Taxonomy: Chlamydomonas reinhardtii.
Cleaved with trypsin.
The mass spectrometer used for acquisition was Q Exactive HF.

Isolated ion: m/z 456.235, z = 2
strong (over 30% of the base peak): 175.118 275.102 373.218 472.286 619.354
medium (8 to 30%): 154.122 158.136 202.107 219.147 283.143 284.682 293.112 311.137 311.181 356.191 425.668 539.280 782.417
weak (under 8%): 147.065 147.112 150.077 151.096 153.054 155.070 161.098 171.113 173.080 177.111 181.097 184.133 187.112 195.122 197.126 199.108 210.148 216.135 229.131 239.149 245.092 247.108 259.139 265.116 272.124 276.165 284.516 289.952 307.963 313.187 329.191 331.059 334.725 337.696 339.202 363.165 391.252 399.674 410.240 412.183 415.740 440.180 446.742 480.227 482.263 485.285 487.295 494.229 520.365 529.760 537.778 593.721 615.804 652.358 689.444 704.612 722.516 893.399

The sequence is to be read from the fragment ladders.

The 2+ precursor ion, m/z 456.235, has neutral mass 910.455 Da.

The y ladder begins at 19.018 (water plus a proton) and is read from the C-terminus:
y1 175.118: +156.100 = R
y2 276.165: +101.047 = T
y3 373.218: +97.053 = P
y4 472.286: +99.068 = V
y5 619.354: +147.068 = F
y6 782.417: +163.063 = Y
From the last y ion to the intact peptide (MH+): 129.05 = a mass that would fit E

In the b series, reading runs from the N-terminus and begins at a proton (1.007):
b2 293.112: +292.105 = a gap that could be E + Y
b3 440.180: +147.068 = F

These singly charged ions give only part of the sequence: (129.05 Da)YFVPTR.

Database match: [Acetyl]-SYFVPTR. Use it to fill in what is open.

[Acetyl]-S weighs 129.043, for the gap of 129.05.
Calculated mass 910.455 Da; observed 910.455 Da.

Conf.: 99%
Peak assignments: y3+ = 373.218; y5+ = 619.354; y4+ = 472.286; b2-H2O+ = 275.102; y1+ = 175.118; int(YF-CO) = 283.143; y3-NH3+ = 356.191; b2+ = 293.112; int(YF) = 311.137; y6+ = 782.417; y2-NH3+ = 259.139; b3+ = 440.180; int(PT) = 199.108; a3+ = 412.183; int(PT-CO) = 171.113; y2+ = 276.165; int(VP) = 197.126; int(PT-H2O) = 181.097; a2+ = 265.116